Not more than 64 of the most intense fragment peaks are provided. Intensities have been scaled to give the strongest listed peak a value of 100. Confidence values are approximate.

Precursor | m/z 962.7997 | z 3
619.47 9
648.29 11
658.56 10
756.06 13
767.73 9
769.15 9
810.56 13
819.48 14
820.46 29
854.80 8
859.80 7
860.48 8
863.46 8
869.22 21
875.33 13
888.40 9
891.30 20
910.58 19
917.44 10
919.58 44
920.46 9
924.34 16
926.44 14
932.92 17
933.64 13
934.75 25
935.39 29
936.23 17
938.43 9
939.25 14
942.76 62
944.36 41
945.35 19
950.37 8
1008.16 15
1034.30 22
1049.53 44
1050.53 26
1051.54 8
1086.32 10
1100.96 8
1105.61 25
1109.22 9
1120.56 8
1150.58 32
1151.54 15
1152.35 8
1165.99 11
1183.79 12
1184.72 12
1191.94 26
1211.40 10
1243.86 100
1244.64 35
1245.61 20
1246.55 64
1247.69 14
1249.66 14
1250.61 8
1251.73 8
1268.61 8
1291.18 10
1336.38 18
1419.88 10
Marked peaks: y5 at 619.47; y9 at 1049.53; y10 +T at 1150.58; y11 +V at 1249.66; y20++ at 1034.30; b7 at 820.46; b8 +P at 917.44; b16++ at 819.48; b17++ +V at 869.22; b18++ +T at 919.58; b12-NH3 at 1246.55; b16-H2O++ at 810.56; b17-H2O++ at 859.80; b18-H2O++ at 910.58; y18++ or y8-NH3 at 935.39; y9 M+1 at 1050.53; y10 M+1 at 1151.54; b12-NH3 M+1 at 1247.69; y11 M+1 at 1250.61
Peptide: KATM(+15.99)VC(+57.02)IPTTSGTGSEVTPFSVVTDER
Est. probability: 0.90
Mods: oxidation on M4 and carbamidomethylation on C6
Calculated monoisotopic mass: 2885.3787 Da
Precursor error: -0.5 ppm
Cleavages seen: 6 of 26
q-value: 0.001
Precursor neutral mass: 2885.377 Da

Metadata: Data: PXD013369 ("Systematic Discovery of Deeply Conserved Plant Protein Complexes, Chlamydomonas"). This one is from Chlamydomonas reinhardtii. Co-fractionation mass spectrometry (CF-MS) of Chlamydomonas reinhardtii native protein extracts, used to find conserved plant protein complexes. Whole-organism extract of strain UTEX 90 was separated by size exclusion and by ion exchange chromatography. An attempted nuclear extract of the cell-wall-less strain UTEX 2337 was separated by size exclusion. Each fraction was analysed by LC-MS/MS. Sample conditions: run type: fraction series; strain: UTEX 2337 (cell wall-less); material: whole cells; extract: nuclear extract (CelLytic PN kit); method: size exclusion fractionation (BioSep-SEC-s4000), Orbitrap Fusion; fraction: 14. Digested with trypsin. Fragments were measured at unit resolution, so match them within 0.5 m/z.